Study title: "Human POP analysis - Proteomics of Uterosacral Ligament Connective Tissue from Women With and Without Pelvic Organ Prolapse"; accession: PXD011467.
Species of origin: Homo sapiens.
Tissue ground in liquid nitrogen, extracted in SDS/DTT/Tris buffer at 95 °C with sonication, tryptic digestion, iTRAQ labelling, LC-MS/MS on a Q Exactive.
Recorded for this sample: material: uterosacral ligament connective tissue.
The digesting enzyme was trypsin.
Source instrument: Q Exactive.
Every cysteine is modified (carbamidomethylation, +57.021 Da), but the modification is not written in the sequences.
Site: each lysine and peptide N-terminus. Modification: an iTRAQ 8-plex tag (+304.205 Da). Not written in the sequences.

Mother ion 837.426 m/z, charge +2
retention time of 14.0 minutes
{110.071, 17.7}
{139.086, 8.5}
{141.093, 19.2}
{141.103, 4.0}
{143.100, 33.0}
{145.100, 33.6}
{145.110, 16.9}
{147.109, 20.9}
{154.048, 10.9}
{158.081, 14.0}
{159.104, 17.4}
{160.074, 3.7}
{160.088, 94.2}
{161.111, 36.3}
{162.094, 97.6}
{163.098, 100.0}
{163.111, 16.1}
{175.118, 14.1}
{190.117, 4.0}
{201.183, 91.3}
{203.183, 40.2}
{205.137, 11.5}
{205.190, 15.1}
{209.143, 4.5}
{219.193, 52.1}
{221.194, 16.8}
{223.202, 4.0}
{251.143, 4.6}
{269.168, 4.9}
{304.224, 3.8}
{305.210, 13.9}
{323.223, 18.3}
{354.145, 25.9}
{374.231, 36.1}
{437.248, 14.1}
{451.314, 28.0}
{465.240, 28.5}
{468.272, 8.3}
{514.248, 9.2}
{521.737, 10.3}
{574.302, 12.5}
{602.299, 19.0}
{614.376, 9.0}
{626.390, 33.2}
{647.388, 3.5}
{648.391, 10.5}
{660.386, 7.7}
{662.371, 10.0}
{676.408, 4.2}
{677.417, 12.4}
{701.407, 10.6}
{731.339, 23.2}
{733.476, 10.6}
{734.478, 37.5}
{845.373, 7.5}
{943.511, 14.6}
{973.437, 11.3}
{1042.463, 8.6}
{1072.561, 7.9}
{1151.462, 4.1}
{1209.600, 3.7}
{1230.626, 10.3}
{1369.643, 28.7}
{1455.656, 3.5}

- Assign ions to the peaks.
  451.314 is y1 +K, 614.376 is y2 +Y, 701.407 is y3 +S, 943.511 is y6 +GGQ, 1209.600 is y8 +HE, 465.240 is b1 +C, 602.299 is b2 +H, 731.339 is b3 +E, 845.373 is b5 +GG, 973.437 is b6 +Q, 1042.463 is b7-H2O, 521.737 is b7-H2O^2, 437.248 is a1, 574.302 is a2, 110.071 is immonium H, 305.210 is cleaved tag

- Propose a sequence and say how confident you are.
  1. CHEGGQSYK: very high

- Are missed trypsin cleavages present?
  The peptide contains none.